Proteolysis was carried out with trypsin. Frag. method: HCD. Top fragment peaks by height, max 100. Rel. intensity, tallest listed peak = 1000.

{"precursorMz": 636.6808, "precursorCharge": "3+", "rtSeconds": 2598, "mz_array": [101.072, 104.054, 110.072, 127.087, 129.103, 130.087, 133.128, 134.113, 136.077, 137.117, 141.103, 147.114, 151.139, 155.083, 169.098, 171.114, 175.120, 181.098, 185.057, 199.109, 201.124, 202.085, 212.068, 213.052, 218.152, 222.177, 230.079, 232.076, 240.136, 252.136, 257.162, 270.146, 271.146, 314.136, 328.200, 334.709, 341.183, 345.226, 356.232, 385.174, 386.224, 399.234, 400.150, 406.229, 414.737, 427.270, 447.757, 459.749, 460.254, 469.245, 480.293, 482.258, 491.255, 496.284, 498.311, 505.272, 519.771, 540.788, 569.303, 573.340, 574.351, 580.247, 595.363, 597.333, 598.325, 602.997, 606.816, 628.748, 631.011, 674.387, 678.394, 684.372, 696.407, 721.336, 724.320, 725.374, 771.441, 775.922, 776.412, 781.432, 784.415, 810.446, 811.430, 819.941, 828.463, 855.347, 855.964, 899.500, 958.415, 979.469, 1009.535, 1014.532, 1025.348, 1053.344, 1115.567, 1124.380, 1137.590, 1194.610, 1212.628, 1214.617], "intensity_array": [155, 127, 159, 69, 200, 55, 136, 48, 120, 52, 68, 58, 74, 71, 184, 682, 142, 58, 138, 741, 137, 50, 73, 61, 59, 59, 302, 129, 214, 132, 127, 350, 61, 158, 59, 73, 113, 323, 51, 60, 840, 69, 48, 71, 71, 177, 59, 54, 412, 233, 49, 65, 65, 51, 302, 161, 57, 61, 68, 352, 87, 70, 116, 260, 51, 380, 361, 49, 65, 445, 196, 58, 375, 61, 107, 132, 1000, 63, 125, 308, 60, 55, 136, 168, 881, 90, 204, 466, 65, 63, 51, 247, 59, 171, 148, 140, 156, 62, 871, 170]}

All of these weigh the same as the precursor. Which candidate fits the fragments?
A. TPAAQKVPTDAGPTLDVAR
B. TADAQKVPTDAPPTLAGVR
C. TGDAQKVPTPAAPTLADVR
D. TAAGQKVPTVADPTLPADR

Candidate A: TPAAQKVPTDAGPTLDVAR.

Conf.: 0.98
Ion assignments: 101.072 [immonium Q], 127.087 [internal GP-CO], 141.103 [internal PA-CO], 155.083 [internal GP], 169.098 [internal PA], 171.114 [a2], 175.120 [y1], 181.098 [b2-H2O], 199.109 [b2], 240.136 [internal PAA], 252.136 [b3-H2O], 257.162 [internal QK], 270.146 [b3], 314.136 [internal PTD], 328.200 [y3-NH3], 341.183 [b4], 345.226 [y3], 356.232 [internal QKV], 385.174 [internal PTDA], 386.224 [y7^2+], 399.234 [internal AAQK], 414.737 [y8^2+], 427.270 [internal AQKV], 447.757 [b9^2+], 460.254 [y4], 469.245 [b5], 505.272 [b10^2+], 540.788 [b11^2+], 569.303 [b12^2+], 573.340 [y5], 595.363 [internal PAAQKV], 597.333 [b6], 602.997 [y18^3+], 606.816 [y12^2+], 631.011 [parent-NH3^3+], 674.387 [y6], 678.394 [b7-H2O], 696.407 [b7], 771.441 [y7], 775.922 [y15-NH3^2+], 810.446 [y8-H2O], 811.430 [y8-NH3], 819.941 [y16^2+], 828.463 [y8], 899.500 [y9], 1009.535 [b10], 1014.532 [y10], 1115.567 [y11], 1137.590 [b12], 1194.610 [y12-H2O], 1212.628 [y12]